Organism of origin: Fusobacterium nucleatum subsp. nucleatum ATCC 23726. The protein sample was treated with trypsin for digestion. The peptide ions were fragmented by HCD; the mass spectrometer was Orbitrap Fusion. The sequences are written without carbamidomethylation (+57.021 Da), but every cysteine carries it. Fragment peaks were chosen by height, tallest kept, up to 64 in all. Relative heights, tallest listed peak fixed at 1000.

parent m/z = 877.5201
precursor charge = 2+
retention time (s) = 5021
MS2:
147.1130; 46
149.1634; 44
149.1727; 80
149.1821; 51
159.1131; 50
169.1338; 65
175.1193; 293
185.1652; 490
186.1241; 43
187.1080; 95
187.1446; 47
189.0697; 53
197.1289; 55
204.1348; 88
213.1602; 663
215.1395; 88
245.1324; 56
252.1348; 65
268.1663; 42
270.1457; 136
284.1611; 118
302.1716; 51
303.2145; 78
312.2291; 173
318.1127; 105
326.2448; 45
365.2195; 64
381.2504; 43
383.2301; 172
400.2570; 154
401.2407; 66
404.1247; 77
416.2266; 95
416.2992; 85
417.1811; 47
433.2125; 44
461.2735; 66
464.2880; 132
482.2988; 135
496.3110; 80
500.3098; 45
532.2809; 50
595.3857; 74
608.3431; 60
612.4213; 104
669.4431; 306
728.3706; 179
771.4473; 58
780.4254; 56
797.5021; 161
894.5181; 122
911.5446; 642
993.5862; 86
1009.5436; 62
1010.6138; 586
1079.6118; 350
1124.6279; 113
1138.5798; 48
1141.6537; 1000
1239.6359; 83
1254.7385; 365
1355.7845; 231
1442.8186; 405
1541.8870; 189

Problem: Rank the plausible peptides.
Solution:
- LVVSTIMVNQGPVLKR, high, 99%

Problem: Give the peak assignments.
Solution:
1141.6537  y10
213.1602  b2
911.5446  y8
1010.6138  y9
185.1652  a2
1442.8186  y13
1254.7385  y11
669.4431  y6
175.1193  y1
1355.7845  y12
1541.8870  y14
312.2291  b3
797.5021  y7
482.2988  b5-H2O
894.5181  y8-NH3
284.1611  int. STI-H2O
612.4213  y5
187.1080  int. VS
215.1395  int. TI
993.5862  y9-NH3
416.2992  y3
303.2145  y2
595.3857  b6-H2O
401.2407  int. VSTI
169.1338  int. PV-CO
771.4473  y14++
245.1324  int. IM
197.1289  int. PV
302.1716  int. STI
159.1131  int. VS-CO
187.1446  int. TI-CO
500.3098  b5
433.2125  int. STIM
381.2504  b4-H2O

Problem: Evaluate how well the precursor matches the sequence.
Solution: The computed m/z is 877.5215; the error is therefore -1.6 ppm.

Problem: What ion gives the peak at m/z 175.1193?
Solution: The identity of the m/z 175.1193 peak is y1: the last residue (R), charge 1+.

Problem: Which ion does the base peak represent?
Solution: That's y10 at m/z 1141.6537, in other words the last 10 residues (MVNQGPVLKR), charge 1+.